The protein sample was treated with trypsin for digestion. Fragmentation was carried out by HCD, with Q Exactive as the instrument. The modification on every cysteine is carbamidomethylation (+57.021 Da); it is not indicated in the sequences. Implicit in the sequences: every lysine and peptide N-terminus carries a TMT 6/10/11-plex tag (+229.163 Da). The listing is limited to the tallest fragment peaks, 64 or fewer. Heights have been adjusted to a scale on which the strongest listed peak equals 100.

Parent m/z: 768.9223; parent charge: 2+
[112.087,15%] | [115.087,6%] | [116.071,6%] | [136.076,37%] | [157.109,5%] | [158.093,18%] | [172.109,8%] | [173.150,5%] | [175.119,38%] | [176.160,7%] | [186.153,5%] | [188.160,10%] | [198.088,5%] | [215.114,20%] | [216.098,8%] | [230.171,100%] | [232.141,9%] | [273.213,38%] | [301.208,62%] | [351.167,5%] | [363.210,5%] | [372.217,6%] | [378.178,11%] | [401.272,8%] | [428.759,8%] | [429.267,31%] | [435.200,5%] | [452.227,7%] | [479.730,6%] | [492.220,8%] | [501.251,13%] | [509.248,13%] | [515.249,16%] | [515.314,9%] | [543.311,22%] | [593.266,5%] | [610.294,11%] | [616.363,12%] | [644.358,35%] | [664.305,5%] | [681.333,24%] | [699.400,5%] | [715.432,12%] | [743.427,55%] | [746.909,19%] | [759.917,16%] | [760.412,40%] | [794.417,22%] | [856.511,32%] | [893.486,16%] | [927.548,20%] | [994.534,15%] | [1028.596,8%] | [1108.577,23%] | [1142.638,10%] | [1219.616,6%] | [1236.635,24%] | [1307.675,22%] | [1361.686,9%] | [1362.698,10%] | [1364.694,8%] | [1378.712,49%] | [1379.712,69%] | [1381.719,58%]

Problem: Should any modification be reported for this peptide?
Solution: No, nothing to report.

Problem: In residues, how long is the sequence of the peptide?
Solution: Number of residues: 13.

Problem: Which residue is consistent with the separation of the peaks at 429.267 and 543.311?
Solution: The spacing comes out at 114.044. That corresponds to asparagine (N), residue mass 114.043.

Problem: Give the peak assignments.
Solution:
ion	m/z
y1	175.119
y2	232.141
y4	452.227
y5	509.248
y6	610.294
y7	681.333
y8	794.417
y9	893.486
y10	994.534
y11	1108.577
y12	1236.635
b1	301.208
b2	429.267
b3	543.311
b4	644.358
b5	743.427
b6	856.511
b7	927.548
b8	1028.596
b10	1142.638
y1-18	157.109
y1-17	158.093
y2-17	215.114
y3-17	378.178
y4-17	435.200
y5-17	492.220
y6-17	593.266
y7-17	664.305
y12-17	1219.616
a1	273.213
a2	401.272
a3	515.314
a4	616.363
a5	715.432
prec-18(2+)	759.917
prec-17(2+)	760.412
internal NT-18	198.088
internal NT	216.098
imm(R-17)	112.087
imm(Y)	136.076
whole tag	230.171

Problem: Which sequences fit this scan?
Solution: AQNTVIATGGYGR
Conf.: confident

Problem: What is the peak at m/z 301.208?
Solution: m/z 301.208 is due to b1, that is, the first residue (A), charge 1+.

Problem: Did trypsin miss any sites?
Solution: None.